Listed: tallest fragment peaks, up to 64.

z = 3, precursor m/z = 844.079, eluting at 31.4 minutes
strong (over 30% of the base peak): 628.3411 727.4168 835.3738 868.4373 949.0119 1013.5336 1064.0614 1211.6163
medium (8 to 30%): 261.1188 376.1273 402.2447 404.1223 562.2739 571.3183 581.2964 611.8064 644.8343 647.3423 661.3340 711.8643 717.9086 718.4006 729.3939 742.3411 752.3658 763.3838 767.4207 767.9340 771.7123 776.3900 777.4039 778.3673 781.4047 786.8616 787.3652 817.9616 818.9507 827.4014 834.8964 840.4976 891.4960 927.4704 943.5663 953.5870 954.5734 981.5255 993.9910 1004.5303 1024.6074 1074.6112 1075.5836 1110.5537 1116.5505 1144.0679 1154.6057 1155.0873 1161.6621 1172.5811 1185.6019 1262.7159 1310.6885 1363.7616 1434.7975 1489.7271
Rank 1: DAGC(+57.02)TEDFTVATTHALLVGPAVER
Estimated probability: 99%
PTMs: carbamidomethylation on C4
Calculated mass: 2529.2170 Da
Bonds covered: 17 of 23
Measured neutral mass: 2529.215 Da
Order taken from the database: D1-A2, T9-V10, P20-R24
Fragment annotation: {"376.1273": "a(4)", "404.1223": "b(4)", "571.3183": "y(5)", "628.3411": "y(6)", "717.9086": "y(14)(2+)", "727.4168": "y(7)", "817.9616": "y(16)(2+)", "840.4976": "y(8)", "891.4960": "y(17)(2+)", "949.0119": "y(18)(2+)", "953.5870": "y(9)", "1004.5303": "y(19)-18(2+)", "1013.5336": "y(19)(2+)", "1024.6074": "y(10)", "1064.0614": "y(20)(2+)", "1144.0679": "y(21)(2+)", "1161.6621": "y(11)", "1172.5811": "y(22)(2+)", "1262.7159": "y(12)", "1363.7616": "y(13)", "1434.7975": "y(14)"}
Further peaks fit a co-eluting peptide: SHGIELDNKEVVTELSSLGYDVK [z=3] - y(7) 781.4047, y(8) 868.4373, y(9) 981.5255, y(11) 1211.6163, y(12) 1310.6885

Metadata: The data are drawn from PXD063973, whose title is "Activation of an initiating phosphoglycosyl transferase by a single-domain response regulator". Origin (species): Myxococcus xanthus DK 1622. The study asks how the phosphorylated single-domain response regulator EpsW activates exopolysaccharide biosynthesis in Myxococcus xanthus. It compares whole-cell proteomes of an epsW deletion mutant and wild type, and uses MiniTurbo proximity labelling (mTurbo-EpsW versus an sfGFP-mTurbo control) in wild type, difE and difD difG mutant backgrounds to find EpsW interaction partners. Conditions of this sample: strain: DK1622 background; material: cells. The digest was prepared with trypsin. These are HCD spectra acquired on Orbitrap Exploris 480.